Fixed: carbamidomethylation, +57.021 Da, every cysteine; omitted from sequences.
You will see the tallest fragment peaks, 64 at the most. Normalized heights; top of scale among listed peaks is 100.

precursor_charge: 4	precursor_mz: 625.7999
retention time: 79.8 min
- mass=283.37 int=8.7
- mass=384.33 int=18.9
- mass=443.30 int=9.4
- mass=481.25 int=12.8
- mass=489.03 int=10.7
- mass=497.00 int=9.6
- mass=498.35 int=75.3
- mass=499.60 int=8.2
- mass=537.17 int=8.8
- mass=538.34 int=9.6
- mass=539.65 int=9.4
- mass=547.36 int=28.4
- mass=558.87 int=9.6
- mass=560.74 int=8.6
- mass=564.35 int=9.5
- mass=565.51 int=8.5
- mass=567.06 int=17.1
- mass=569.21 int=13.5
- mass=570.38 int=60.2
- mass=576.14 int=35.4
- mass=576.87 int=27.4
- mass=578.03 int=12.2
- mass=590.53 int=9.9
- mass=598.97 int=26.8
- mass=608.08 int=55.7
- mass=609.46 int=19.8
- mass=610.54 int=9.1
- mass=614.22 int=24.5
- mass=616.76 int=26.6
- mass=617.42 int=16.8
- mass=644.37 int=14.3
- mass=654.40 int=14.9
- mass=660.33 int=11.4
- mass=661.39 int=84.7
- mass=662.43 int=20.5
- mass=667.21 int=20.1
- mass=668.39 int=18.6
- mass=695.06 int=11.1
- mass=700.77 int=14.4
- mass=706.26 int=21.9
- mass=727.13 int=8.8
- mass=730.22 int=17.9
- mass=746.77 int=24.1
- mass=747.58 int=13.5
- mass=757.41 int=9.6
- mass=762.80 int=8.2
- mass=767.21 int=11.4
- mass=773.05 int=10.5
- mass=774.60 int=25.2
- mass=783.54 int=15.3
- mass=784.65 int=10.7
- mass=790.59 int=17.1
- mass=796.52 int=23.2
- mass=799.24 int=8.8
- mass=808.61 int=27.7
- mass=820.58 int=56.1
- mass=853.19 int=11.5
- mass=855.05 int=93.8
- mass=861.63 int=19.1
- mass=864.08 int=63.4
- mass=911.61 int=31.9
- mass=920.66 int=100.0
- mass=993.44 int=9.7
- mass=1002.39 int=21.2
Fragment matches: 384.33 = y3 | 498.35 = y4 | 661.39 = y5 | 774.60 = y6 | 861.63 = y7 | 667.21 = b11(2+) | 820.58 = b13(2+) | 864.08 = b14(2+) | 920.66 = b15(2+) | 644.37 = y5-NH3 | 757.41 = y6-NH3 | 855.05 = b14-H2O(2+) | 911.61 = b15-H2O(2+) | 662.43 = y5 13C
Putative peptide: MSDQHNLK(+8.01)EQLCFSLYNAQR(+10.01), almost certain, 99%
Modifications: a heavy SILAC label on K8 and a heavy SILAC label on R20; Elemental formula: C93[13C]12H164N26[15N]6O34S2; Theoretical neutral mass: 2499.1754 Da; Bonds covered: 6 of 19; Source protein: HTH-type transcriptional regulator MgrA (mgrA, P0C1S0); Location: 1-20; Observed mass: 2499.170 Da

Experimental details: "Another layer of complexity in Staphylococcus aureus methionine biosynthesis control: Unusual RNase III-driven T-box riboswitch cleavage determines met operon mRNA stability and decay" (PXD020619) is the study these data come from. organism=Staphylococcus aureus subsp. aureus str. Newman. Digestion: trypsin. Fragment ions were generated by CID. MS2 resolution: low (0.5 m/z tolerance).